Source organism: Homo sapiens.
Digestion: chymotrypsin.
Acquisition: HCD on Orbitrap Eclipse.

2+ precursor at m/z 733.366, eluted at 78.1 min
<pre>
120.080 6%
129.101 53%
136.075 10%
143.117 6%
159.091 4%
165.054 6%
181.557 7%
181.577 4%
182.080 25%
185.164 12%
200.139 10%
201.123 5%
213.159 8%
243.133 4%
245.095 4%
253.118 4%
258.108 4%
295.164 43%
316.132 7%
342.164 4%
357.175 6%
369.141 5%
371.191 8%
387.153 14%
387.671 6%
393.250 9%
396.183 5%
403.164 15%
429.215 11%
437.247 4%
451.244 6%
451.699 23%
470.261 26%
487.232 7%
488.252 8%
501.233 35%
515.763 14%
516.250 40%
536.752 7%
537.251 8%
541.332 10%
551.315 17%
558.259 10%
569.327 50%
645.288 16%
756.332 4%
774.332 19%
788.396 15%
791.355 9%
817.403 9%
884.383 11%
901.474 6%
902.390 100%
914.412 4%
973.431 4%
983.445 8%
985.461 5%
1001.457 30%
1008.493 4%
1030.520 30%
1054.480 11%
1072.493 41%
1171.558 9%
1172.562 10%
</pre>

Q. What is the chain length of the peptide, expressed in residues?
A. A total of 13 residues.

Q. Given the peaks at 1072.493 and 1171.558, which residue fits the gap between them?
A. Peak-to-peak difference 99.065; matches valine (V), residue mass 99.068.

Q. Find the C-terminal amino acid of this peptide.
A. It is tyrosine (Y).

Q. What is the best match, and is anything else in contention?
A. SPM(+15.99)AIEEQVAVIY
ID confidence: 0.98
Other possibilities: -

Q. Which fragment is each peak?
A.
| m/z | ion |
|---|---|
| 136.075 | immonium Y |
| 182.080 | y1 |
| 185.164 | internal VI-CO |
| 213.159 | internal VI |
| 243.133 | internal IE |
| 245.095 | internal PM(+15.99) |
| 258.108 | internal EQ |
| 295.164 | y2 |
| 316.132 | internal PM(+15.99)A |
| 357.175 | internal EQV |
| 369.141 | internal EEQ-H2O |
| 387.153 | internal EEQ |
| 403.164 | b4 |
| 429.215 | internal PM(+15.99)AI |
| 488.252 | a5 |
| 516.250 | b5 |
| 558.259 | internal PM(+15.99)AIE |
| 645.288 | b6 |
| 774.332 | b7 |
| 884.383 | b8-H2O |
| 902.390 | b8 |
| 983.445 | b9-H2O |
| 1001.457 | b9 |
| 1008.493 | b10-CH4SO |
| 1054.480 | b10-H2O |
| 1072.493 | b10 |
| 1171.558 | b11 |
| 1172.562 | b11 isotope |

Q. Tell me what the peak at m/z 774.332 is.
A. The identity of the m/z 774.332 peak is b7: the first 7 residues (SPMAIEE), charge 1+.

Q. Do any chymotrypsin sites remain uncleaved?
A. It has none.

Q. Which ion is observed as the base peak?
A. m/z 902.390 = b8; the first 8 residues (SPMAIEEQ), charge 1+.